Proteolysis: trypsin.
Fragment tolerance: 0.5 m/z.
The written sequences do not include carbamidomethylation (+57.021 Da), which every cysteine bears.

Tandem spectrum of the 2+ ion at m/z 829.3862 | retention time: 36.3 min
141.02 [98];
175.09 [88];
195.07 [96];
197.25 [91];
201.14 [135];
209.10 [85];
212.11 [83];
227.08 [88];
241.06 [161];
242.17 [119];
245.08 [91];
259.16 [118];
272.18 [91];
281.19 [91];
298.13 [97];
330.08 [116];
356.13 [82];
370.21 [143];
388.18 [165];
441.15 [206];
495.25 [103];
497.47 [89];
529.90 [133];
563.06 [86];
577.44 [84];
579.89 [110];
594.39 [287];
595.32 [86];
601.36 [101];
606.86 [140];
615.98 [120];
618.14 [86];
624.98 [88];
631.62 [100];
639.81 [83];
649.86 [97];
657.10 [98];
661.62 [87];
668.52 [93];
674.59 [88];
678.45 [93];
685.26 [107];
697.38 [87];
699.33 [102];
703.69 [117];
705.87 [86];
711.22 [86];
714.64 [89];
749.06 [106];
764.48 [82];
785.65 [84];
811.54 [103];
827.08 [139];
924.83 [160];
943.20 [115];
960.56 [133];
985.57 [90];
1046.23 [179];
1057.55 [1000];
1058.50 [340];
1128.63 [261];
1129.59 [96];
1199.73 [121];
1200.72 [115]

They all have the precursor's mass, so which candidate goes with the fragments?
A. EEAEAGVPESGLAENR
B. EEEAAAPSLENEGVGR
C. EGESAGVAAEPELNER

EEEAAAPSLENEGVGR, option B.

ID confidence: secure
Ion assignments: 175.09 [y(1)], 241.06 [b(2)-H2O], 259.16 [b(2)], 370.21 [b(3)-H2O], 388.18 [b(3) or y(4)], 441.15 [b(4)-H2O], 601.36 [b(6)], 960.56 [y(9)], 1057.55 [y(10)], 1058.50 [y(10)+i], 1128.63 [y(11)], 1129.59 [y(11)+i], 1199.73 [y(12)], 1200.72 [y(12)+i]